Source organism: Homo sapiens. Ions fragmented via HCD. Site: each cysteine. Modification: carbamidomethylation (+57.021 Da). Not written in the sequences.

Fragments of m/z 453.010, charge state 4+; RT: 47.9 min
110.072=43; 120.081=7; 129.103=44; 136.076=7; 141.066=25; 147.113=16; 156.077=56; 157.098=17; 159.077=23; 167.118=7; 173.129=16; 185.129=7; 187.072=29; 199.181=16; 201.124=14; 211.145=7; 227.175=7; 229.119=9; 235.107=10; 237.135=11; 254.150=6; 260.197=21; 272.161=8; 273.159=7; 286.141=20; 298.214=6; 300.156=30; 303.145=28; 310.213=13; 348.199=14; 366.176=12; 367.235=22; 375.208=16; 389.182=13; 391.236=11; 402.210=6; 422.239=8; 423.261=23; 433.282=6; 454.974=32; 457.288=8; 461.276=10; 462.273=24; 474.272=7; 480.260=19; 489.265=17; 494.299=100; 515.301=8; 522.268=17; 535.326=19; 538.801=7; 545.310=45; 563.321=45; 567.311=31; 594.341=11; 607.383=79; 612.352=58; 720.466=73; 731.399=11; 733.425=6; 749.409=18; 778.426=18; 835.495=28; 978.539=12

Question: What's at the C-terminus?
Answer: Histidine [H].

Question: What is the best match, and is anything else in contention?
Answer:
* KYVATLGVEVHPLVFH - 0.99

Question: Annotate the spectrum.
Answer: immonium H at 110.072, immonium F at 120.081, immonium Y at 136.076, y1 at 156.077, int(VAT-H2O) at 254.150, int(VAT) at 272.161, b5-H2O^2+ at 273.159, int(GVE) at 286.141, y2 at 303.145, int(PLV) at 310.213, int(EVH) at 366.176, y6^2+ at 375.208, b3 at 391.236, y3 at 402.210, b4 at 462.273, y8-H2O^2+ at 480.260, y8^2+ at 489.265, y4 at 515.301, a5 at 535.326, y9^2+ at 538.801, b5-H2O at 545.310, b5 at 563.321, y10^2+ at 567.311, y5 at 612.352, b7 at 733.425, y6 at 749.409

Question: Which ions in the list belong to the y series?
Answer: y1, y2, y3, y4, y5, y6, y8, y9 and y10.